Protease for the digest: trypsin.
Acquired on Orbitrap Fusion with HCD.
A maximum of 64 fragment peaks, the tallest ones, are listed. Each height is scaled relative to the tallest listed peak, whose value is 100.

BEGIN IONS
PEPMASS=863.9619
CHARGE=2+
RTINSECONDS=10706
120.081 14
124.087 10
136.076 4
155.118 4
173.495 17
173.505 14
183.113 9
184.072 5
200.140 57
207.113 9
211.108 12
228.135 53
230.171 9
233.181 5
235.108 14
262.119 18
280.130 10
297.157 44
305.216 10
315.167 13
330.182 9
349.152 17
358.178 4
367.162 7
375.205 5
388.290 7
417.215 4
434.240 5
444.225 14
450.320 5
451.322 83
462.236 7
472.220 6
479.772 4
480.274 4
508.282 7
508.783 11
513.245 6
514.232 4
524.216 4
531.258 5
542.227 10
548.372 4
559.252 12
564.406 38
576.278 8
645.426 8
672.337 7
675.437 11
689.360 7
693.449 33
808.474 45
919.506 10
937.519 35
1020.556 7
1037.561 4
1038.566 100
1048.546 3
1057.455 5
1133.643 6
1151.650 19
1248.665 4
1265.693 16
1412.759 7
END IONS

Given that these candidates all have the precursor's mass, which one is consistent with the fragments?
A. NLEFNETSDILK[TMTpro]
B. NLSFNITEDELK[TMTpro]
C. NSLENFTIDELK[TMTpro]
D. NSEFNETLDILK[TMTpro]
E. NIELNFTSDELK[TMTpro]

B fits best. The b and y ions that match come to 3 for A, 14 for B, 6 for C, 2 for D and 5 for E.

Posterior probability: 99%
Marked peaks: 451.322 is y1; 564.406 is y2; 693.449 is y3; 808.474 is y4; 937.519 is y5; 1038.566 is y6; 1151.650 is y7; 1265.693 is y8; 1412.759 is y9; 228.135 is b2; 315.167 is b3; 462.236 is b4; 576.278 is b5; 689.360 is b6; 675.437 is y3-H2O; 919.506 is y5-H2O; 1020.556 is y6-H2O; 1133.643 is y7-H2O; 1248.665 is y8-NH3; 211.108 is b2-NH3; 297.157 is b3-H2O; 444.225 is b4-H2O; 559.252 is b5-NH3; 672.337 is b6-NH3; 200.140 is a2; 434.240 is a4; 207.113 is internal SF-CO; 235.108 is internal SF; 262.119 is internal FN; 349.152 is internal SFN; 375.205 is internal FNI; 120.081 is Imm-F; 305.216 is cleaved tag